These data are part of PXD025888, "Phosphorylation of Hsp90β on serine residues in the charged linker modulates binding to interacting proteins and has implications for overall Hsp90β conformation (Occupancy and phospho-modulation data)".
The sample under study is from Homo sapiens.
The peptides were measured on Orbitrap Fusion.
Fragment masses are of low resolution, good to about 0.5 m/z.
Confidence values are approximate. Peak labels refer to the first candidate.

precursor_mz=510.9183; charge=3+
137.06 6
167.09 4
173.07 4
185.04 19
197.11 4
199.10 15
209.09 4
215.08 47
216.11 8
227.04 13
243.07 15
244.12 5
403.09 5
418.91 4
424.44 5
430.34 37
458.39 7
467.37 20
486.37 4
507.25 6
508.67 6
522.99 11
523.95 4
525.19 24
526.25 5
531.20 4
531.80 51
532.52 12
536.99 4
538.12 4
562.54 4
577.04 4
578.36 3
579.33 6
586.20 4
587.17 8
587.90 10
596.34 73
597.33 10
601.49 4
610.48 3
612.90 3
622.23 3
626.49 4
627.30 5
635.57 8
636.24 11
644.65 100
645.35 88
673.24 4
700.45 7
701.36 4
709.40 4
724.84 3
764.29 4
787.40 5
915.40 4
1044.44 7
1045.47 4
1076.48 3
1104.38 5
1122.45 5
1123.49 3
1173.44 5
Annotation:
mz,ion
185.04,y1 +R(+10.01)
525.19,y4 +PNE
403.09,y6²⁺ +NR(+10.01)
467.37,y7²⁺ +Q
531.80,y8²⁺ +E
596.34,y9²⁺ +E
644.65,y10²⁺ +P
430.34,y10³⁺
243.07,b2 +LE
167.09,y1-H2O
507.25,y4-H2O
522.99,y8-H2O²⁺
587.17,y9-H2O²⁺
215.08,a2
636.24,y10-NH3²⁺ or y10-H2O²⁺
526.25,y4+i
Rank 1: LEPEEQNR(+10.01)PNER(+10.01) [confident, 99%]
Elemental formula: C49[13C]12H99N13[15N]8O24
Calculated mass: 1529.7337 Da
Precursor error: -0.4 ppm
Explained intensity: 56%
Bonds covered: 7 of 11
From protein: Histone-lysine N-methyltransferase NSD3 (NSD3, Q9BZ95)
Residues: 219-230
Protein's organism: Homo sapiens
Observed mass: 1529.733 Da